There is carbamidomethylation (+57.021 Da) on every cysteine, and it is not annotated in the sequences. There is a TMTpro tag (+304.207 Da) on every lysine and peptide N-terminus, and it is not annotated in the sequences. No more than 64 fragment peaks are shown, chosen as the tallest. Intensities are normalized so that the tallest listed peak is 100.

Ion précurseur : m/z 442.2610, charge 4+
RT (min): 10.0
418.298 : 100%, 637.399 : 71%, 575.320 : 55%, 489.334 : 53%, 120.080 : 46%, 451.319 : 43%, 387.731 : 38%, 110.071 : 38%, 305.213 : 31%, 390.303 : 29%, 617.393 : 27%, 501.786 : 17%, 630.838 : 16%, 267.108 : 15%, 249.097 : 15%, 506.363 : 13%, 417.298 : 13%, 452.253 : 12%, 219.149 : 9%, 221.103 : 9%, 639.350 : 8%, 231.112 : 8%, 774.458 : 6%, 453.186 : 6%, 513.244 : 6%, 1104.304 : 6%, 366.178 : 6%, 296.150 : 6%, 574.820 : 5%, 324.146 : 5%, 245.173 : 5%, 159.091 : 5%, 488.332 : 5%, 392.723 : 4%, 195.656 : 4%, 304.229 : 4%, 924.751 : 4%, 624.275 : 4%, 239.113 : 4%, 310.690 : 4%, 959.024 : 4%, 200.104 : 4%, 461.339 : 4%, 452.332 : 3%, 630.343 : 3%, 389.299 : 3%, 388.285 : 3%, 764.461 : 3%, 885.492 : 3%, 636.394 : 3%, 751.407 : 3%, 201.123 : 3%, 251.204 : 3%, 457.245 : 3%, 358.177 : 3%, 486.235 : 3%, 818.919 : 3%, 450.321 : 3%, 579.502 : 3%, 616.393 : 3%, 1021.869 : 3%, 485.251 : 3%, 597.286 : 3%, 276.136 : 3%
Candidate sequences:
* LAQFVEHWK - 99%
Share of listed intensity explained: 82% | Backbone bonds with an ion: 8 of 8 | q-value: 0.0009 | Species: Homo sapiens | Residues whose order the peaks leave open: none
Labelled peaks: 110.07 -> Imm-H | 120.08 -> Imm-F | 159.09 -> Imm-W | 200.10 -> int AQ | 239.11 -> int EH-28 | 249.10 -> int EH-18 | 267.11 -> int EH | 276.14 -> int QF | 296.15 -> int HW-28 | 305.21 -> intact tag | 310.69 -> y2-17^2 | 324.15 -> int HW | 366.18 -> int VEH | 387.73 -> y3^2 | 390.30 -> a1 | 418.30 -> b1 | 451.32 -> y1 | 452.25 -> y4^2 | 453.19 -> int EHW | 461.34 -> a2 | 489.33 -> b2 | 501.79 -> y5^2 | 513.24 -> int FVEH | 575.32 -> y6^2 | 617.39 -> b3 | 630.34 -> y7-18^2 | 630.84 -> y7-17^2 | 637.40 -> y2 | 639.35 -> y7^2 | 764.46 -> b4 | 774.46 -> y3 | 885.49 -> y4-18

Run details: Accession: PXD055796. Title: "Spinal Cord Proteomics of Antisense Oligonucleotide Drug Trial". Derived from Homo sapiens. Sample details: run type: fraction series; material: spinal cord tissue; extract: high-pH reversed-phase peptide fraction; fraction: 24. Protein cleavage by trypsin. Peptides were fragmented with HCD and the spectra were recorded on Orbitrap Astral.